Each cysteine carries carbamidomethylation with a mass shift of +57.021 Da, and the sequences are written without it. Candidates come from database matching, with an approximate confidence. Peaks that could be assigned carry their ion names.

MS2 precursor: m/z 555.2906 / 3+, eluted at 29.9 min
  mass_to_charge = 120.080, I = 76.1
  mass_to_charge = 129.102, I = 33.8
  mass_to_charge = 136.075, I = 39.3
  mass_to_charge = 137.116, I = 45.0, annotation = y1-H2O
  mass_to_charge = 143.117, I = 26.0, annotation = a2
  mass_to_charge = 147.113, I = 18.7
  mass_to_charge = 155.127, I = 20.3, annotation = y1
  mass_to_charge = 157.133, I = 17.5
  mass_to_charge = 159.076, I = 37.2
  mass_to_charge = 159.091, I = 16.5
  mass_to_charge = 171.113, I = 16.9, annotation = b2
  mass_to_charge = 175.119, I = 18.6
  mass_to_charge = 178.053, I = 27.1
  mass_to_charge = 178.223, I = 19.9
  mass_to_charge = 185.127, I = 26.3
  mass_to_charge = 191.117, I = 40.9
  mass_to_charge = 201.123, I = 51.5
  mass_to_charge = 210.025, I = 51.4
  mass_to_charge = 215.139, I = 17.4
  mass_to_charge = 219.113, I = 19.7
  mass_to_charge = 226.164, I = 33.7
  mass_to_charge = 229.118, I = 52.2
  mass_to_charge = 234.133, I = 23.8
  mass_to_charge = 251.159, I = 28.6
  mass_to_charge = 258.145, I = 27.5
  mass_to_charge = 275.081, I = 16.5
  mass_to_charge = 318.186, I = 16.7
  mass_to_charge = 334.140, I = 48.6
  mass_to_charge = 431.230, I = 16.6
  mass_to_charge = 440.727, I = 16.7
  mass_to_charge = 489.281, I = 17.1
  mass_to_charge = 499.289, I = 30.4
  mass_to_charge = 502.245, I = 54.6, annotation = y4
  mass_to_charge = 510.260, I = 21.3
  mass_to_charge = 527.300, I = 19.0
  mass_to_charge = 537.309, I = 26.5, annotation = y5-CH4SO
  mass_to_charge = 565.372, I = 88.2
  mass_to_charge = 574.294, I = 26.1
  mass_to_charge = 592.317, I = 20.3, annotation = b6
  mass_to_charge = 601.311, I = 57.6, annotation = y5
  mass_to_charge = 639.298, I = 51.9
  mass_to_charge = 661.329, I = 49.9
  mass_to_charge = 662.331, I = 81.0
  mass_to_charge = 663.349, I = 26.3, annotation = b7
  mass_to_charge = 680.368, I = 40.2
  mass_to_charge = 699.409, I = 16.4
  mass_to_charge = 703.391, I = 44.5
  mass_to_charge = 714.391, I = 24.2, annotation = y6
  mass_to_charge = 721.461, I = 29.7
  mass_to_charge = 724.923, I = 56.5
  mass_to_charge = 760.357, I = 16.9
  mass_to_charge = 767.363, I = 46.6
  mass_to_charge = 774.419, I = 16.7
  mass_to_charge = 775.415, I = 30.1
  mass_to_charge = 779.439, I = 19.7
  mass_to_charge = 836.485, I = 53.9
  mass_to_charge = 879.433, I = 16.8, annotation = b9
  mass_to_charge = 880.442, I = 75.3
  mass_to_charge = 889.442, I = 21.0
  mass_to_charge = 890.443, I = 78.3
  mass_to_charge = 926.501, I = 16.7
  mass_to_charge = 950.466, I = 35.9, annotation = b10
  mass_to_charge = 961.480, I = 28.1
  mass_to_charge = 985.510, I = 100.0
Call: GLGHQVATDALVAM[+15.9949]EK[+8.0142] [very likely]
Modified residues: oxidation on M14 and a heavy SILAC label on K16
Monoisotopic mass: 1662.8491 Da
Error: +0.5 ppm
Matched intensity: 17%
Bonds covered: 8 of 15
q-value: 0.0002
From protein: RNA-splicing ligase RtcB homolog (RTCB, Q9Y3I0)

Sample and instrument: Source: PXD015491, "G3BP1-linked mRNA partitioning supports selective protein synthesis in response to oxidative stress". The specimen is from Homo sapiens. Recorded for this sample: strain: PC-3; material: cells; extract: streptavidin pull-down of APEX-biotinylated proteins; silac mix: light empty-vector APEX control and heavy APEX-G3BP1. Digestion protease: trypsin. Spectra were acquired by HCD fragmentation; the instrument was Orbitrap Fusion Lumos.